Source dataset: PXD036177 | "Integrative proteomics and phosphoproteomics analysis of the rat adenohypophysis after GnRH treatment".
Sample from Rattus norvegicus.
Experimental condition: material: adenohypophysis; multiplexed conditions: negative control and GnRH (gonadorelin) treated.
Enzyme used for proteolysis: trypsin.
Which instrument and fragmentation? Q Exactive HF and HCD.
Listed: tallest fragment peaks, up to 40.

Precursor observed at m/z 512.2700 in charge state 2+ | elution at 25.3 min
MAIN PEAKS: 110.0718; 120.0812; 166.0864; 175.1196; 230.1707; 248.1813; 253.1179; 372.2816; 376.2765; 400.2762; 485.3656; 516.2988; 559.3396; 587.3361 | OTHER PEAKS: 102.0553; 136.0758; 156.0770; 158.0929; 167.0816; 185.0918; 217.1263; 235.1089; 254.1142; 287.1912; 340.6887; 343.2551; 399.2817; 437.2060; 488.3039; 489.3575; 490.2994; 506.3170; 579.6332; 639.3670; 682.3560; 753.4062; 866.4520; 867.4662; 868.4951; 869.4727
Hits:
- (+229.16)-ASQAPSSF [very likely, 95%]
Elemental formula: C42[13C]4H71N10[15N]O15; Share of listed intensity explained: 35%; Cleavages seen: 4 of 7
Ion assignments: {"120.08": "F immonium", "166.09": "y1", "230.17": "intact tag", "235.11": "y2-H2O", "253.12": "y2", "437.21": "y4", "488.30": "a3", "516.30": "b3", "559.34": "a4", "587.34": "b4", "753.41": "b6-H2O"}